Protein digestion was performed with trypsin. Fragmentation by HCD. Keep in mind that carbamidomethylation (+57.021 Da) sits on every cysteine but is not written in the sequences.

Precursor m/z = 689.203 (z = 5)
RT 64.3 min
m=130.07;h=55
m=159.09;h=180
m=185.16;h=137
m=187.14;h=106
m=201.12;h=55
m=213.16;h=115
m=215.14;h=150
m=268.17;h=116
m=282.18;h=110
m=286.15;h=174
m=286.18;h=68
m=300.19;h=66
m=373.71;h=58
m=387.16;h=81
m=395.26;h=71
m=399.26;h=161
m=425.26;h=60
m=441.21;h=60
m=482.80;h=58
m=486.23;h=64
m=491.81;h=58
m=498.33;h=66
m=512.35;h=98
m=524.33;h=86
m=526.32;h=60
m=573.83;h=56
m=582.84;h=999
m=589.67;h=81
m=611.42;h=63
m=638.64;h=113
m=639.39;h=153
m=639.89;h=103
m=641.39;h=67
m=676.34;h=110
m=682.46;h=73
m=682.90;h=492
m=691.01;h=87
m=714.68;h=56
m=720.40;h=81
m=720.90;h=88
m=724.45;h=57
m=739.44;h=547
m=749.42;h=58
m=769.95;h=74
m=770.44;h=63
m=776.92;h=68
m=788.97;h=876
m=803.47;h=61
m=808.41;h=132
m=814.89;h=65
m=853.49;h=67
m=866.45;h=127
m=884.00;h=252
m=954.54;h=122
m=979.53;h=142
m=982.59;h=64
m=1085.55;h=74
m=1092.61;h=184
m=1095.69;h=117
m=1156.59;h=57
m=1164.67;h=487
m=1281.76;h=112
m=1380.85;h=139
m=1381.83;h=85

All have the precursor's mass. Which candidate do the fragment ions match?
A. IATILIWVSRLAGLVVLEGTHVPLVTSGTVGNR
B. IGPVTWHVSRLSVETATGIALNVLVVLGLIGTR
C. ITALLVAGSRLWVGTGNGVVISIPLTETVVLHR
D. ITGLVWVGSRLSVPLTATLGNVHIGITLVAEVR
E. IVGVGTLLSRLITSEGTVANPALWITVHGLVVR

C, which is ITALLVAGSRLWVGTGNGVVISIPLTETVVLHR. The counts of b and y ions that match are 3 for A, 1 for B, 26 for C, 2 for D and 1 for E.

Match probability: 0.99
Labelled peaks:
  425.26 y3
  524.33 y4
  724.45 y6
  853.49 y7
  954.54 y8
  1164.67 y10
  582.84 y10++
  639.39 y11++
  682.90 y12++
  739.44 y13++
  788.97 y14++
  526.32 y14+++
  215.14 b2
  286.18 b3
  399.26 b4
  512.35 b5
  611.42 b6
  682.46 b7
  982.59 b10
  491.81 b10++
  1095.69 b11
  1281.76 b12
  641.39 b12++
  1380.85 b13
  769.95 b15++
  884.00 b18++
  573.83 y10-H2O++
  268.17 b3-H2O
  482.80 b10-H2O++
  187.14 a2
  185.16 internal-LV-CO
  201.12 internal-IS
  213.16 internal-LV
  282.18 internal-VIS-H2O
  300.19 internal-VIS
  159.09 imm(W)